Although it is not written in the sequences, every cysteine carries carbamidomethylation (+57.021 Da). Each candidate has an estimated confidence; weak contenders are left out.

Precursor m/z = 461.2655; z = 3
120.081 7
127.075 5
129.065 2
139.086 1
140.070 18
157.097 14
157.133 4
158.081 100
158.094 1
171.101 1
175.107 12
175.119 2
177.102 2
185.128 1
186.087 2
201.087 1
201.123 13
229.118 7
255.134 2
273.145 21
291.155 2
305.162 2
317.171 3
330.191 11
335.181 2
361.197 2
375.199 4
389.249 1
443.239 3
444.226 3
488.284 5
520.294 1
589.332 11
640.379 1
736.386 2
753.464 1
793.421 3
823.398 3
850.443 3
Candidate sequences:
1. ALASTGQLSVHAVK | 0.90
Molecular formula: C60H104N18O19
Error: +1.6 ppm
Matched intensity: 3%
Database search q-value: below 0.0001
Protein match: Conserved ATPase (Rv0435c, P96281)
Position in protein: 517-530
Fragment assignments: 157.133 a(2), 185.128 b(2), 520.294 y(10)²⁺, 640.379 y(6), 753.464 y(7)
Looks chimeric with: AGGFTLAER/2 at m/z 461.24, with 129.065 b(2), 175.119 y(1), 186.087 b(3), 375.199 y(3), 488.284 y(4), 589.332 y(5), 793.421 y(7), 850.443 y(8)

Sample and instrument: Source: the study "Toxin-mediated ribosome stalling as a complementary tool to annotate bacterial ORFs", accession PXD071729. The sample material stems from Mycobacterium tuberculosis H37Rv. Digestion protease: trypsin. The data come from Orbitrap Eclipse.